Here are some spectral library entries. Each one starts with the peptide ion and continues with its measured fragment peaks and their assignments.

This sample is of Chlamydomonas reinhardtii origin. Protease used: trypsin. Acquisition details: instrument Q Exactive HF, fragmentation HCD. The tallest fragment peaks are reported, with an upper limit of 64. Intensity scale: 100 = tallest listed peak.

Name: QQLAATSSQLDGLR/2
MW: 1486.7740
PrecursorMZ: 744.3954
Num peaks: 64
154.122 36
158.136 9
173.092 15 internal AT
175.119 43 y1
185.128 7 internal LA
212.103 7
213.011 7
213.044 28
213.068 16
213.087 10
225.125 5
240.097 31 b2-NH3
246.155 7
270.181 5
296.157 6
314.170 15
325.186 24
326.170 5
328.186 11
345.224 38 y3
353.181 100 b3-NH3
354.180 11
375.197 9
411.259 7
413.234 9
424.218 56 b4-NH3
460.247 10 y4
482.304 5
484.270 5
495.254 14 b5-NH3
496.265 5
515.262 5
528.292 6
545.303 9
561.266 7
573.333 16 y5
596.301 8 b6-NH3
644.368 5
660.365 19
701.395 8 y6
715.404 8
748.402 12
786.438 13
788.426 25 y7
857.448 7 y8-H2O
858.492 10
875.457 60 y8
914.503 7
933.376 5
950.550 7
969.545 5
970.550 7
976.505 81 y9
987.544 17
1004.421 11
1029.516 12
1047.543 57 y10
1075.470 9
1099.571 5
1100.559 7 y11-H2O
1116.576 13
1118.585 24 y11
1119.570 8
1187.605 5
Confidence: very strong, 99%

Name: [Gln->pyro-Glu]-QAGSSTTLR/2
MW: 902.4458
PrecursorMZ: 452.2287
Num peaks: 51
145.061 28
155.081 30 a2
157.061 17
169.061 14
175.119 94 y1
183.077 50 b2
212.103 22 a3
213.034 14
213.048 79
213.073 55
222.020 11
229.987 25
231.984 21
236.013 10
240.096 12 b3
253.989 16
255.146 21
271.156 21
272.170 23
275.105 13
288.201 17 y2
299.134 14 a4
309.118 14 b4-H2O
314.674 25
325.962 14
327.130 26 b4
333.189 12
343.209 21
357.873 25
375.883 61
389.250 62 y3
414.247 28
434.235 26
469.868 31
490.295 100 y4
497.279 17
505.273 35
515.290 16
541.308 34
577.330 95 y5
612.306 15
629.333 34
633.320 15
664.352 16 y6
672.154 11
690.352 25
691.344 13
721.378 15 y7
732.240 12
761.381 37
816.539 12
Confidence: very strong, 99%

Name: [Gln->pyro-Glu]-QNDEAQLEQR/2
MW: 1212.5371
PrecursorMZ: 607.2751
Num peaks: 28
175.119 48 y1
181.060 12
226.082 37 b2
239.094 22
245.077 39 internal DE
269.124 13
270.109 13
302.770 17
303.177 81 y2
316.113 23 internal DEA
324.083 28 b3-NH3
341.109 77 b3
380.156 11
407.121 14
432.218 85 y3
435.112 14
442.149 14
452.142 28 b4-H2O
470.149 47 b4
478.157 14
523.180 17 b5-H2O
541.191 24 b5
545.304 100 y4
655.352 21 y5-H2O
656.338 29 y5-NH3
673.360 100 y5
705.629 15
744.398 94 y6
Confidence: very strong, 99%

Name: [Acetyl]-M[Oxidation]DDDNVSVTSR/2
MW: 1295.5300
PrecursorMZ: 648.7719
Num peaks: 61
147.112 4
148.042 7
154.122 8
161.532 4
162.058 15 a1
173.513 4
175.118 18 y1
190.053 100 b1
190.072 5
197.011 37
215.022 31
230.076 5 internal DN
231.061 6 internal DD
262.150 14 y2
280.096 10
302.758 7
305.080 6 b2
310.176 5
311.004 28
312.173 8
322.189 6
325.148 16
329.147 8 internal DNV
330.182 13
335.172 5
335.672 5
341.146 5
343.159 17
346.172 6 y3-NH3
359.153 7
360.197 7
363.198 36 y3
383.692 8
401.220 10
414.426 5
419.134 7
430.191 13
437.146 6
460.129 7 internal DDDN
462.263 12 y4
535.135 5 b4
549.298 75 y5
559.197 5
572.273 9
630.296 7
631.173 7
639.777 6
669.330 8
684.236 7
748.237 9 b6
762.408 31 y7
763.400 10
766.382 49
867.427 8
877.443 31 y8
878.435 9
932.463 6
974.447 5 y9-H2O
992.463 23 y9
1089.471 15 y10-H2O
1107.489 86 y10
Confidence: very strong, 99%

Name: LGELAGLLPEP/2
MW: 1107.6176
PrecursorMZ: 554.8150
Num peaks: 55
147.065 8
149.059 6
151.097 6
153.054 7
154.122 81
155.070 21
156.045 5
158.136 19
169.085 10
171.113 8 b2
175.095 7
177.111 27
183.148 8
195.122 12
199.107 23
211.143 8
216.882 7
223.062 12
227.102 100 y2-H2O
237.252 6
239.149 7
242.149 20 internal LAG
243.124 8
282.181 12
284.124 11
287.149 8
288.245 19
299.061 6
300.155 24 b3
300.189 8
302.757 21
324.156 13 y3-H2O
342.166 27 y3
355.069 30
355.235 12 internal LAGL
356.066 12
368.216 9
383.202 10
423.252 6
428.213 7
433.204 7
455.243 8 y4
496.265 6
541.295 19 b6
552.344 9
575.722 6
609.362 10
626.390 10 a7
636.367 9 b7-H2O
654.382 16 b7
711.048 15
767.465 9 b8
794.374 24
796.377 10
841.433 8
Confidence: very strong, 99%